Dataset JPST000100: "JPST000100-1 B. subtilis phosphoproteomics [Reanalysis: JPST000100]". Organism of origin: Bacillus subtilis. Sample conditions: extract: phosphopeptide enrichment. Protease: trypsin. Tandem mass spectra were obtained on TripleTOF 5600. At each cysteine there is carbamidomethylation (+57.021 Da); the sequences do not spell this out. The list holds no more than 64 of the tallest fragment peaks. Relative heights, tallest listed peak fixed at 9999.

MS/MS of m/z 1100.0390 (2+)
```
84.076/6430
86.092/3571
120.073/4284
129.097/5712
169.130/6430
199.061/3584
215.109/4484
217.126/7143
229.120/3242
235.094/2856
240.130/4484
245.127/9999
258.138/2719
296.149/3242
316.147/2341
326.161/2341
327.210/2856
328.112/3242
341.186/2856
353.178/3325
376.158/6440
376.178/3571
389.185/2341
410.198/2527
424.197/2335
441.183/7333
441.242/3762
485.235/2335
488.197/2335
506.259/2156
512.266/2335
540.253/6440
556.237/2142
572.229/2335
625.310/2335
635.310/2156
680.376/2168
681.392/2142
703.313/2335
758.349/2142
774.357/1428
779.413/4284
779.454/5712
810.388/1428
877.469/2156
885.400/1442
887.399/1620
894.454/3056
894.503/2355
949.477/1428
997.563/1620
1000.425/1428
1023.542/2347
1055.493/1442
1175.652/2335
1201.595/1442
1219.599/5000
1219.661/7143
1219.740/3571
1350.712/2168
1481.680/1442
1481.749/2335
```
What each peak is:
506.259	y5
1350.712	y13
229.120	b2
316.147	b3
1219.599	b11
1201.595	b11-18
Best match: DLSKEEM(+15.99)VTVAKSMQGQSSK (90%)
Monoisotopic mass: 2198.0559 Da
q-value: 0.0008
Observed mass: 2198.063 Da